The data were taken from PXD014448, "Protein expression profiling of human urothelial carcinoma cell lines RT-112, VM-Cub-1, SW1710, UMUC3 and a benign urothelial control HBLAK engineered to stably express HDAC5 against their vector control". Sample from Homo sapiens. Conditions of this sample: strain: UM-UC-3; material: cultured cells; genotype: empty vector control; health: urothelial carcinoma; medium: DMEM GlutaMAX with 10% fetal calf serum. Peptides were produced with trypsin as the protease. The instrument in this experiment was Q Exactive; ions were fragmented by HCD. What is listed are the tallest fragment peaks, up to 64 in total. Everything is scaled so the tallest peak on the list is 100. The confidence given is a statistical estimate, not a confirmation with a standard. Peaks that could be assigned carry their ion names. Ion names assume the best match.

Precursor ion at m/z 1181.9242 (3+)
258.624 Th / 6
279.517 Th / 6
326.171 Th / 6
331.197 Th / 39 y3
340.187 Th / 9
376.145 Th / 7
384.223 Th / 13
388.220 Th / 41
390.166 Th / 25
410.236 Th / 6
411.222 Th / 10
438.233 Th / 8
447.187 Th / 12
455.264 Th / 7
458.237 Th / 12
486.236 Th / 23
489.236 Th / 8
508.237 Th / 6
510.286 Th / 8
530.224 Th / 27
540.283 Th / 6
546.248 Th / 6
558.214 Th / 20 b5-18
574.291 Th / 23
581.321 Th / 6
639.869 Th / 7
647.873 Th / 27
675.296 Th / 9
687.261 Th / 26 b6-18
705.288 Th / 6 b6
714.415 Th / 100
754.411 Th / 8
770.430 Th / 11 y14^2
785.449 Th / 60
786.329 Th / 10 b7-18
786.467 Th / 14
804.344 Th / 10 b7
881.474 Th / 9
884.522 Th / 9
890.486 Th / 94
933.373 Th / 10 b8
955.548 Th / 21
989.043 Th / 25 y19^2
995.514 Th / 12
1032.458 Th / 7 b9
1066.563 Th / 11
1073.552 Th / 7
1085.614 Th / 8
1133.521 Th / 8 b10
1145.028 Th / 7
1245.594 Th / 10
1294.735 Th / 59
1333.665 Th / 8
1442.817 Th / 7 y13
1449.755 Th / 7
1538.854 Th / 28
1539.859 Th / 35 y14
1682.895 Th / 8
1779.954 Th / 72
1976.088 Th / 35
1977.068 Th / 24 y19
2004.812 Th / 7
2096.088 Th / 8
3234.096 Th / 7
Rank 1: EEGPYEVEVTYDGVPVPGSPFPLEAVAPTK[Carboxymethyl]PSK, 35%